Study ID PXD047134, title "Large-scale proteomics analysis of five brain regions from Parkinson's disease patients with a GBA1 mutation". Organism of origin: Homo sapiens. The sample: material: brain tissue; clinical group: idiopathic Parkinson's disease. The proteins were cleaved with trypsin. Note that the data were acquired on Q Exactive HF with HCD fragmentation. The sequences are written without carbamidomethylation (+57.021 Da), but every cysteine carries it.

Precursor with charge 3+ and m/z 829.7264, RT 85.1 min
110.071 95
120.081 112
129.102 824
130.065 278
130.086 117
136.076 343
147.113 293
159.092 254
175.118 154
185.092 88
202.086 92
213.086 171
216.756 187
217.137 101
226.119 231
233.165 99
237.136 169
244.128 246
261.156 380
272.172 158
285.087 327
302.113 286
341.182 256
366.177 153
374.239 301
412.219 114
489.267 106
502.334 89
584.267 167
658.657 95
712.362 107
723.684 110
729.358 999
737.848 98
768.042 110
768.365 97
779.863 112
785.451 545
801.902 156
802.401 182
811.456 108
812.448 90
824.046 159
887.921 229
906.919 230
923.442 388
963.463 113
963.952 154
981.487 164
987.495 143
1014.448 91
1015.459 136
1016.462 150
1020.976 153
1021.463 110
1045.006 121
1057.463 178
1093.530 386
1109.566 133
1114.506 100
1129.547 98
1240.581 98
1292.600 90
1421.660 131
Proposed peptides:
* WDPDKAGDKPHMQTYEVDLNK | very strong
Formula: C109H163N29O36S
Precursor mass error: +1.5 ppm
Bonds covered: 13 of 20
Species: Homo sapiens
Observed mass: 2486.157 Da
Order not shown by the fragments: W1-D2, G7-D8, P10-H11, M12-Q13, T14-V17
Assignments: 110.071: imm H, 129.102: y1-H2O, 130.086: y1-NH3, 136.076: imm Y, 147.113: y1, 159.092: imm W, 244.128: y2-NH3, 261.156: y2, 302.113: b2, 341.182: internal PDK, 374.239: y3, 412.219: internal PDKA, 489.267: y4, 584.267: internal PDKAGD, 729.358: y19^3, 737.848: y12^2, 801.902: y13^2, 802.401: y13^2 isotope, 824.046: precursor-NH3^3, 887.921: y15^2, 923.442: y16^2, 963.463: y8-H2O, 981.487: y8, 987.495: y17^2, 1045.006: y18^2, 1057.463: b18^2, 1093.530: y19^2, 1240.581: y10